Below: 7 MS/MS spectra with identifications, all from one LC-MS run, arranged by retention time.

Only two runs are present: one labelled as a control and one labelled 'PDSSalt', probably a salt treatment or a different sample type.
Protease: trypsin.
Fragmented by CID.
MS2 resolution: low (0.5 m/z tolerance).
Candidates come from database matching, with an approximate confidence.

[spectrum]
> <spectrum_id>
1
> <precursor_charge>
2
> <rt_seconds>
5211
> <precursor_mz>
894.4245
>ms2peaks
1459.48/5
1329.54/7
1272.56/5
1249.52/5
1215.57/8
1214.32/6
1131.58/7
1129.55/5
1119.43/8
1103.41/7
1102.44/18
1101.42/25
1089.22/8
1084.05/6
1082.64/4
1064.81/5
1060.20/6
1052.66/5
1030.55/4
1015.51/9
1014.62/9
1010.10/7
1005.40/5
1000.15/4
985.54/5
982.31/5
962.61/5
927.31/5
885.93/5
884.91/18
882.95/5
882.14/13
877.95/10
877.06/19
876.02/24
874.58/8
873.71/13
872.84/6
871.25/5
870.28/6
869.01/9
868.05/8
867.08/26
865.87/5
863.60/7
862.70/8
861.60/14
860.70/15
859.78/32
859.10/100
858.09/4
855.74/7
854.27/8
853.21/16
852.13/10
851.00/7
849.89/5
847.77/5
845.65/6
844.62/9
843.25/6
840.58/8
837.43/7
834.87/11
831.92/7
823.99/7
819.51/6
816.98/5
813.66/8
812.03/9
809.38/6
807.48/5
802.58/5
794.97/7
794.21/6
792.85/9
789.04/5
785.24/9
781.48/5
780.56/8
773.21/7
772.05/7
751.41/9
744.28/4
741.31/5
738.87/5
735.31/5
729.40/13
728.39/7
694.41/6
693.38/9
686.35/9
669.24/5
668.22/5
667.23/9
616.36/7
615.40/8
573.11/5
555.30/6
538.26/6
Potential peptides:
* ISQEDISSFLEEFDK isolated at M+1 (confidence 99%)
Modifications: none
Cleavages seen: 7 of 14
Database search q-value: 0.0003
Peak assignments:
| m/z | ion |
|---|---|
| 538.26 | y4 |
| 667.23 | y5 |
| 780.56 | y6 |
| 1014.62 | y8 |
| 1101.42 | y9 |
| 1329.54 | y11 |
| 573.11 | b5 |
| 686.35 | b6 |
| 773.21 | b7 |
| 1249.52 | b11 |
| 555.30 | b5-H2O |
| 884.91 | parent-H2O(2+) |

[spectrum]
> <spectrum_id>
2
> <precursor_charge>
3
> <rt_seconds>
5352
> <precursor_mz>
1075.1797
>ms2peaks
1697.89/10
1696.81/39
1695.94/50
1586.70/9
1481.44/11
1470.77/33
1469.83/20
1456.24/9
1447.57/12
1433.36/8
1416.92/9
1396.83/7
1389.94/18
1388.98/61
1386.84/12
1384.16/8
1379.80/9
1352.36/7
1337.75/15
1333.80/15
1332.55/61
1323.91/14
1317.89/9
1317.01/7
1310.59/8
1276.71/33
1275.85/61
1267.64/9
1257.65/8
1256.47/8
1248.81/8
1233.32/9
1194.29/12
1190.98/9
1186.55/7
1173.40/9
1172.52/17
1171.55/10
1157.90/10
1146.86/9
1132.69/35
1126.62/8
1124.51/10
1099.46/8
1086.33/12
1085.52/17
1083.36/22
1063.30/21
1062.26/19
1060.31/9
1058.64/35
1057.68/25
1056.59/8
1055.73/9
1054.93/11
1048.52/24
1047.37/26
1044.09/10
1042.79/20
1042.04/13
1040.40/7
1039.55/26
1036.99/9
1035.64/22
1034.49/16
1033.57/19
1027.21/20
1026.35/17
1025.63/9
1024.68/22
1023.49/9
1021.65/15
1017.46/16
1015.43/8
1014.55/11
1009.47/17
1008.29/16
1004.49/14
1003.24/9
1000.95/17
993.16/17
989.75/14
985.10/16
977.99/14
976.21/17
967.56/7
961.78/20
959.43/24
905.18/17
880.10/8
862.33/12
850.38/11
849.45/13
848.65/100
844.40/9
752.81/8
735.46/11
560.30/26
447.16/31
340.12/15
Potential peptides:
* LPFTAESDFYSQEATSENFVSQAILGNTR isolated at M+1 (confidence 90%)
Modifications: none
Cleavages seen: 11 of 28
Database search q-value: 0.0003
Peak assignments:
| m/z | ion |
|---|---|
| 447.16 | y4 |
| 560.30 | y5 |
| 959.43 | y9 |
| 1058.64 | y10 |
| 1026.35 | y19(2+) |
| 1433.36 | y26(2+) |
| 1008.29 | b9 |
| 1171.55 | b10 |
| 1586.70 | b14 |
| 844.40 | b15(2+) |
| 1009.47 | b18(2+) |
| 1132.69 | b20(2+) |
| 1275.85 | b23(2+) |
| 1332.55 | b24(2+) |
| 1388.98 | b25(2+) |
| 340.12 | b3-H2O |
| 1379.80 | b25-H2O(2+) |

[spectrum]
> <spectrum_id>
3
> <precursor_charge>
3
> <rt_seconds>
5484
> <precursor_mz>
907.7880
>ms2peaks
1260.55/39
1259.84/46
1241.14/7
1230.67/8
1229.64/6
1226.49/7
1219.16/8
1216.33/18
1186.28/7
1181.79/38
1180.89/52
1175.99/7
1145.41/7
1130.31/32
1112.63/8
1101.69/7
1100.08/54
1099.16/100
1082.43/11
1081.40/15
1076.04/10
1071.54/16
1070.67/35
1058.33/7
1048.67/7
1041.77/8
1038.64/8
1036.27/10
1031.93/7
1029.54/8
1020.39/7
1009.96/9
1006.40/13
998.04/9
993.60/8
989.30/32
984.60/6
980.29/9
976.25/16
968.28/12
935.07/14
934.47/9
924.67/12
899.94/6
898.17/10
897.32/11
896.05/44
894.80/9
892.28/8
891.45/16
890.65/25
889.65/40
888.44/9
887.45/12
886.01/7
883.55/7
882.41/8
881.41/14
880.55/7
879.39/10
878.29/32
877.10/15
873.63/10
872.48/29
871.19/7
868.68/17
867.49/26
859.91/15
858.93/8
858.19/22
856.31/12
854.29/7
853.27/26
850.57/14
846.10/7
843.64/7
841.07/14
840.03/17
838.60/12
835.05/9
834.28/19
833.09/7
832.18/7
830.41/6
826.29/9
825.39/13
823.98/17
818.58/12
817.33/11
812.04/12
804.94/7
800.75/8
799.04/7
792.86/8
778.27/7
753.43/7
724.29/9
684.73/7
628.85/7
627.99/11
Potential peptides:
* AMSAYGYEIVQTLIVDIEPDEHVK isolated at M+1 (confidence 99%)
Modifications: none
Cleavages seen: 12 of 23
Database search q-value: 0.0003
Peak assignments:
| m/z | ion |
|---|---|
| 724.29 | y6 |
| 853.27 | y7 |
| 1081.40 | y9 |
| 818.58 | y14(2+) |
| 924.67 | y16(2+) |
| 989.30 | y17(2+) |
| 1070.67 | y18(2+) |
| 1099.16 | y19(2+) |
| 1180.89 | y20(2+) |
| 1216.33 | y21(2+) |
| 1259.84 | y22(2+) |
| 878.29 | b16(2+) |
| 934.47 | b17(2+) |
| 854.29 | y7 iso1 |
| 1082.43 | y9 iso1 |

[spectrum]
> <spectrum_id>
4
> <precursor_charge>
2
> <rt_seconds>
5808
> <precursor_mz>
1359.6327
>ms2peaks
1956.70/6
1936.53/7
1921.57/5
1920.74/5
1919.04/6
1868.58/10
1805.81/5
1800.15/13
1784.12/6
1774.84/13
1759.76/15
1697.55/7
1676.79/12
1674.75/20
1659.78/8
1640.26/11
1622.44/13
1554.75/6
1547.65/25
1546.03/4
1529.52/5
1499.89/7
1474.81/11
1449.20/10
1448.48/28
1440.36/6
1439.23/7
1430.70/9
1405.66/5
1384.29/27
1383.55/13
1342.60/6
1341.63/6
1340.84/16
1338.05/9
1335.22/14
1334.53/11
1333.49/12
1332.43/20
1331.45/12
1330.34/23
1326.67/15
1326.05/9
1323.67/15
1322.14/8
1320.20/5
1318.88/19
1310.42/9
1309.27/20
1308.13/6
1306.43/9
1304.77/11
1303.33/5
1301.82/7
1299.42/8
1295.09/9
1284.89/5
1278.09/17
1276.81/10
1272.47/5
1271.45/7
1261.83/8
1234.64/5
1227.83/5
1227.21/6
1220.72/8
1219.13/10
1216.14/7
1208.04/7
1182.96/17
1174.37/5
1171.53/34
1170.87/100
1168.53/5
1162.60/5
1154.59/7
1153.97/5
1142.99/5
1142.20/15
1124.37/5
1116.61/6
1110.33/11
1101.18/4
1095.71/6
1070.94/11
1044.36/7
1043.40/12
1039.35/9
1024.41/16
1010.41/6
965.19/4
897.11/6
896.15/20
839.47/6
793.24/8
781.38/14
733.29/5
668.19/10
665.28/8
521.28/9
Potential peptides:
* TYLPNPEQVQFEEVFDLFC(cam)EGR isolated at M+1 (confidence 85%)
* TYLPNPEQVQ(deam)FEEVFDLFC(cam)EGR (confidence 5%)
* TYLPN(deam)PEQVQFEEVFDLFC(cam)EGR (confidence 5%)
Modifications: carbamidomethylation on C19
Cleavages seen: 9 of 21
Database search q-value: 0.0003
Peak assignments, assuming the first:
| m/z | ion |
|---|---|
| 521.28 | y4 |
| 668.19 | y5 |
| 781.38 | y6 |
| 896.15 | y7 |
| 1043.40 | y8 |
| 1271.45 | y10 |
| 1547.65 | y12 |
| 1774.84 | y14 |
| 1227.21 | y20(2+) |
| 1674.75 | b14 |
| 1124.37 | y9-H2O |
| 1383.55 | y11-NH3 |
| 1529.52 | y12-H2O |
| 1024.41 | b9-H2O |
| 1919.04 | b16-H2O |
| 1170.87 | y19(2+) or b10 |
| 897.11 | y7 iso1 |
| 1044.36 | y8 iso1 |
| 1272.47 | y10 iso1 |

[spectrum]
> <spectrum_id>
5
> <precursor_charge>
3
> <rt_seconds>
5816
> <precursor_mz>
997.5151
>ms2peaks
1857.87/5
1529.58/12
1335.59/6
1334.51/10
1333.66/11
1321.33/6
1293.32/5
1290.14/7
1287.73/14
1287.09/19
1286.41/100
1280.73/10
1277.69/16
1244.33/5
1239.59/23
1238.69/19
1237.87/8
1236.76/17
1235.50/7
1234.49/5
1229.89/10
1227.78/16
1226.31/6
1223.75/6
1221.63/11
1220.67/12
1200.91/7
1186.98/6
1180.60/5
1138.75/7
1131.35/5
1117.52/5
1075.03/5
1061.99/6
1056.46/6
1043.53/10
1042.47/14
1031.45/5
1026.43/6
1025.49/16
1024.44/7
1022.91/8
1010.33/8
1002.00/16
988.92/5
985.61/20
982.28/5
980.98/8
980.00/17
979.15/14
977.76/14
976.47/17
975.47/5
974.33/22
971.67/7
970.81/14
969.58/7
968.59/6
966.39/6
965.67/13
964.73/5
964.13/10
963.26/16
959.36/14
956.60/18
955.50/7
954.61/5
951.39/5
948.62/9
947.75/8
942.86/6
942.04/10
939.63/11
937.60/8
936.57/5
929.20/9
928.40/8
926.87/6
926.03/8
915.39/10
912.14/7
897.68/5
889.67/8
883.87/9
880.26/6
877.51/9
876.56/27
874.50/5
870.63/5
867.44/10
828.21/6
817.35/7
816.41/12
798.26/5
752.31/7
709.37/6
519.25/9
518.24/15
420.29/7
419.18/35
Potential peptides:
* SLLVWDLTNPVPSLGDGTVGTDYAVPFR isolated at M+1 (confidence 90%)
Modifications: none
Cleavages seen: 10 of 27
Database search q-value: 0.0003
Peak assignments:
| m/z | ion |
|---|---|
| 419.18 | y3 |
| 518.24 | y4 |
| 752.31 | y6 |
| 867.44 | y7 |
| 1025.49 | y9 |
| 876.56 | y17(2+) |
| 926.03 | y18(2+) |
| 1031.45 | y20(2+) |
| 1138.75 | y22(2+) |
| 928.40 | b8 |
| 1042.47 | b9 |
| 1238.69 | b11 |
| 1061.99 | b21(2+) |
| 1236.76 | b24(2+) |
| 1286.41 | b25(2+) |
| 951.39 | y8-NH3 |
| 965.67 | y19-H2O(2+) |
| 1024.44 | b9-H2O |
| 1220.67 | b11-H2O |
| 1227.78 | b24-H2O(2+) |
| 974.33 | y19(2+) or b19-H2O(2+) |
| 420.29 | y3 iso1 |
| 1026.43 | y9 iso1 |
| 1043.53 | b9 iso1 |

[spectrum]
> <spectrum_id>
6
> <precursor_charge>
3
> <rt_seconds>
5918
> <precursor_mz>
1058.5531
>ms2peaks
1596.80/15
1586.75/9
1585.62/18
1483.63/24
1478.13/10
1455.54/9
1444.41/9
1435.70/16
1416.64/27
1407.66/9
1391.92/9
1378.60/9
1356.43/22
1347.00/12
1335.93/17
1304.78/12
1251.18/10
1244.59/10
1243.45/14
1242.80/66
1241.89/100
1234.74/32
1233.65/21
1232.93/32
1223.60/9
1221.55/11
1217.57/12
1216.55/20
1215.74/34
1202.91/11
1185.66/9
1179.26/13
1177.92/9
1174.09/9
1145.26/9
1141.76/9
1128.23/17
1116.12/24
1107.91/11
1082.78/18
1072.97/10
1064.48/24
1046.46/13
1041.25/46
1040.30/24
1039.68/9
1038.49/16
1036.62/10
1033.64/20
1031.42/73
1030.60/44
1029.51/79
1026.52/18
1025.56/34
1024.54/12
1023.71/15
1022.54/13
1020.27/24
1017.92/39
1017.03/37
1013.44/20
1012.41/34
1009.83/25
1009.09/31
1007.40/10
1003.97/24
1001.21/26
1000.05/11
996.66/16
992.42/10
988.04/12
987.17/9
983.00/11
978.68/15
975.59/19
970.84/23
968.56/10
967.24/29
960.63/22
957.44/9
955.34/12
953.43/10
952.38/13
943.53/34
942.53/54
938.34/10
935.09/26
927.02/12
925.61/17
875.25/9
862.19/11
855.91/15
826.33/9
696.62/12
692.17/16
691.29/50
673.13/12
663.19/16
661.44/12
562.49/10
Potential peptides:
* VESEFVPLYSTYGIGLTTWSPLASGVLTGK isolated at M+1 (confidence 90%)
Modifications: none
Cleavages seen: 6 of 29
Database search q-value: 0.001
Peak assignments:
| m/z | ion |
|---|---|
| 661.44 | y7 |
| 942.53 | y10 |
| 1029.51 | y11 |
| 1215.74 | y12 |
| 1241.89 | y24(2+) |
| 691.29 | b6 |
| 1064.48 | b9 |
| 1116.12 | b20(2+) |
| 692.17 | b6 iso1 |
| 943.53 | y10 iso1 |
| 1030.60 | y11 iso1 |
| 1216.55 | y12 iso1 |

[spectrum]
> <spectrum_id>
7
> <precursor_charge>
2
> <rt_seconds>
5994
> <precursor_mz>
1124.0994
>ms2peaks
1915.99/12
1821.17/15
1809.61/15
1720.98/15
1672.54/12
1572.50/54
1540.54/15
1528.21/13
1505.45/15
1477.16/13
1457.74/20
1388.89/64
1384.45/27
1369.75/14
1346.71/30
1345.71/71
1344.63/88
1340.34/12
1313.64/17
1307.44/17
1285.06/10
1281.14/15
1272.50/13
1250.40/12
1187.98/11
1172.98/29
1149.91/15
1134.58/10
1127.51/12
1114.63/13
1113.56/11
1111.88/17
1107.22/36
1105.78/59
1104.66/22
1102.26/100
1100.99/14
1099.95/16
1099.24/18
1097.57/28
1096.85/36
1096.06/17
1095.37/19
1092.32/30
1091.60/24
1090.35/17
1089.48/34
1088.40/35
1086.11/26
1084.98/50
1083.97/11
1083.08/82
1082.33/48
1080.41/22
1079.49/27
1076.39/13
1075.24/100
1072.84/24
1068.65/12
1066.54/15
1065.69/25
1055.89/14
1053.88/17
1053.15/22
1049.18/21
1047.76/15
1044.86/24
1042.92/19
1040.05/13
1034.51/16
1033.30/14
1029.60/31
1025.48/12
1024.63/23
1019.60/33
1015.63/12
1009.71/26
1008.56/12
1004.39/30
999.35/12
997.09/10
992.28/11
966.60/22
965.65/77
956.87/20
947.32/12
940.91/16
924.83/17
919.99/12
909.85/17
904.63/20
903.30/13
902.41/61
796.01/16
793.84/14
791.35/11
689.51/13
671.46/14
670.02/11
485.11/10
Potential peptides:
* GMQPLFDLPLDGFVNSLAIAK isolated at M+1 (confidence 99%)
Modifications: none
Cleavages seen: 9 of 20
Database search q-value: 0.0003
Peak assignments:
| m/z | ion |
|---|---|
| 1019.60 | y10 |
| 1134.58 | y11 |
| 1344.63 | y13 |
| 1457.74 | y14 |
| 1572.50 | y15 |
| 965.65 | y18(2+) |
| 1029.60 | y19(2+) |
| 902.41 | b8 |
| 999.35 | b9 |
| 1915.99 | b18 |
| 1095.37 | y20(2+) or b10-NH3 |
| 1114.63 | parent-H2O(2+) |
| 903.30 | b8 iso1 |
| 1345.71 | y13 iso1 |